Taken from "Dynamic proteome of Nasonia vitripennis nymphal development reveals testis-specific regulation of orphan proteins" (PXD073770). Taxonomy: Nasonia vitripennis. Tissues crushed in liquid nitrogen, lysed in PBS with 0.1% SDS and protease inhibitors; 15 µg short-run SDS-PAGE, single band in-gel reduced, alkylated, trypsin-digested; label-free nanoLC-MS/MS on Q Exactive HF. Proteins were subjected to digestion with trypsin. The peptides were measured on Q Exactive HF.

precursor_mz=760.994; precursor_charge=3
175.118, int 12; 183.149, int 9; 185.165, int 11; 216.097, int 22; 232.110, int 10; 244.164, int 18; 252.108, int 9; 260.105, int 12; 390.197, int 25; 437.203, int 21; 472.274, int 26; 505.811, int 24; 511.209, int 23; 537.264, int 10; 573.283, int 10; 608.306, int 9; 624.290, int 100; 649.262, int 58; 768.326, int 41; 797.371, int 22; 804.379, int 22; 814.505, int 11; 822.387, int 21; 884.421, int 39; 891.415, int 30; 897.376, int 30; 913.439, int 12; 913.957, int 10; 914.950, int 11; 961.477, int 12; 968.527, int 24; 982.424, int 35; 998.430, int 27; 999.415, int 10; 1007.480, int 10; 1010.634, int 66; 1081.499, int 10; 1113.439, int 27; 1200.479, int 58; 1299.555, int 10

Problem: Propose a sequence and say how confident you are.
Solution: HNVC(cam)LPTC(cam)VSDTEC(cam)AFNEK, probability 0.99

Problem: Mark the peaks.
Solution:
390.197	y3
537.264	y4
608.306	y5
768.326	y6
897.376	y7
998.430	y8
1113.439	y9
1200.479	y10
1299.555	y11
252.108	b2
511.209	b4
624.290	b5
822.387	b7
982.424	b8
1081.499	b9
804.379	b7-H2O
232.110	int VC(cam)-CO
260.105	int VC(cam)

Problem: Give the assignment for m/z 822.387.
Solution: Ion b7 is the peak at m/z 822.387: the first 7 residues (HNVCLPT), charge 1+.